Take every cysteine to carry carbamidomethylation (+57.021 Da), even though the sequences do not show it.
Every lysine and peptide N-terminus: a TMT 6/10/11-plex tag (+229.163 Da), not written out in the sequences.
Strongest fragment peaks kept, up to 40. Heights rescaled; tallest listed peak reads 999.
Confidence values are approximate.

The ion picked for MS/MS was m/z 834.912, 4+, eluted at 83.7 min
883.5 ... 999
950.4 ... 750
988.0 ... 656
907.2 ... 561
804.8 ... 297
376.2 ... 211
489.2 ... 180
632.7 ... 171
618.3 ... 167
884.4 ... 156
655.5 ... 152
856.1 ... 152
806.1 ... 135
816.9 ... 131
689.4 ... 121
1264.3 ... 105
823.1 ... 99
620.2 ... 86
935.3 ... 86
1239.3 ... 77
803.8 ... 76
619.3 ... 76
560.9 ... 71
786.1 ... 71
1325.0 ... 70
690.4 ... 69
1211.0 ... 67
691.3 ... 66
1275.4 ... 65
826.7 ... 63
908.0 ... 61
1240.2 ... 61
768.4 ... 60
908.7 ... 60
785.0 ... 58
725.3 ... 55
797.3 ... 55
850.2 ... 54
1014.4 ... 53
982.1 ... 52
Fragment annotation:
* 804.8 = y12++
* 376.2 = y1
* 489.2 = y2
* 618.3 = y3
* 655.5 = b11++
* 856.1 = b15-H2O++
* 689.4 = y4
* 935.3 = y14++
* 619.3 = y3 13C
* 785.0 = b14++
* 725.3 = b13-H2O++
What it could be: {"SSQASGM(+15.99)SEQASATCPPRDPEQVAELK at M+1": 0.65, "SSQ(+0.98)ASGM(+15.99)SEQASATCPPRDPEQVAELK": 0.10, "SSQASGM(+15.99)SEQ(+0.98)ASATCPPRDPEQVAELK": 0.10}
Taxon: Mus musculus

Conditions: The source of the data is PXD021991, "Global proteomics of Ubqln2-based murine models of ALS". The study covers Homo sapiens and Mus musculus. Experimental condition: material: hippocampus; tmt channels: Ubqln2 knockout and wild type littermates mixed; method: TMT10-plex SPS-MS3, Orbitrap Fusion; fraction: 8. The protease here was trypsin. Ions fragmented via CID. Fragment m/z values are accurate only to about 0.5.